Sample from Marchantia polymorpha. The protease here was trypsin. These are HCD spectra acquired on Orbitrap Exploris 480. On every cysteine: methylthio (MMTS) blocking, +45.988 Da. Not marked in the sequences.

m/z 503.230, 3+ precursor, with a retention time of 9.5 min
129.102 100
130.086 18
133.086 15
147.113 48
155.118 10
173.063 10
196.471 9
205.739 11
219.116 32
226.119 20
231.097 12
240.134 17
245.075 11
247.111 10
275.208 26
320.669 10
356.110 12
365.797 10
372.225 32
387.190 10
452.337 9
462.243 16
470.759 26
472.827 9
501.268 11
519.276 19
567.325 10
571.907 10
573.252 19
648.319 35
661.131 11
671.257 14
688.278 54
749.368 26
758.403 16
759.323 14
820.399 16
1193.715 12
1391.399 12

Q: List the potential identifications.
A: KEEDADATEEDKK
Confidence: high, 99%

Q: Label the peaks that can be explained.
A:
- 147.113: y1+
- 275.208: y2+
- 519.276: y4+
- 648.319: y5+
- 749.368: y6+
- 820.399: y7+
- 387.190: b3+
- 573.252: b5+
- 688.278: b6+
- 759.323: b7+
- 129.102: y1-H2O+
- 130.086: y1-NH3+
- 372.225: y3-H2O+
- 501.268: y4-H2O+
- 240.134: b2-H2O+
- 671.257: b6-NH3+
- 231.097: TE internal
- 245.075: ED internal

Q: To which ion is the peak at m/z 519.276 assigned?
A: For m/z 519.276, the assignment is y4+: the last 4 residues (EDKK), charge 1+.

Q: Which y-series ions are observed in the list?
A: y1, y2, y4, y5, y6 and y7.